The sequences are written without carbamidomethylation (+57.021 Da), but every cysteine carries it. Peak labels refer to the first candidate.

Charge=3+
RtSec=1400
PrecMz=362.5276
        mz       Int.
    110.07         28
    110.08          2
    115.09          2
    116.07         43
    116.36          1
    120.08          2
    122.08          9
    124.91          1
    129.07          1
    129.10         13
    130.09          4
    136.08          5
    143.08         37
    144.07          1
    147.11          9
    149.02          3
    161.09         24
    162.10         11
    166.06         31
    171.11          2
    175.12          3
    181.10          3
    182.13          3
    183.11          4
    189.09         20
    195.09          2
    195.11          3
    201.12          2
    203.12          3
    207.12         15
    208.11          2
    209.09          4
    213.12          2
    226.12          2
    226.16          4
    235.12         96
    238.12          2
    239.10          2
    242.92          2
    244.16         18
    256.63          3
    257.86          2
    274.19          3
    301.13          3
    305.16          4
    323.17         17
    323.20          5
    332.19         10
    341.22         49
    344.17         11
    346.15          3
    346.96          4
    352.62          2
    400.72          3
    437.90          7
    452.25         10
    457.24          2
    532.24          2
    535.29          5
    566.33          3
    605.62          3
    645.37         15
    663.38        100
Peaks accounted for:
- immonium H, 110.07
- y1-H2O+, 129.10
- y1-NH3+, 130.09
- y1+, 147.11
- a2+, 161.09
- y3++, 171.11
- b2+, 189.09
- int(PP), 195.11
- int(PH-CO), 207.12
- int(PQ), 226.12
- y2-H2O+, 226.16
- int(PH), 235.12
- y2+, 244.16
- int(PPQ), 323.17
- y3-H2O+, 323.20
- y6++, 332.19
- y3+, 341.22
- y7++, 400.72
- y4-NH3+, 452.25
- y5+, 566.33
- y6+, 663.38
Hits:
- STPHPPQPPK: 99%
Chemical formula: C49H76N14O14 | Error: -5.1 ppm | Bond coverage: 7 of 9 | Protein match: Coiled-coil domain-containing protein 8 (CCDC8, Q9H0W5) | Residues: 62-71

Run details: The sample was sourced from Homo sapiens. Enzyme: trypsin. Fragmentation = HCD.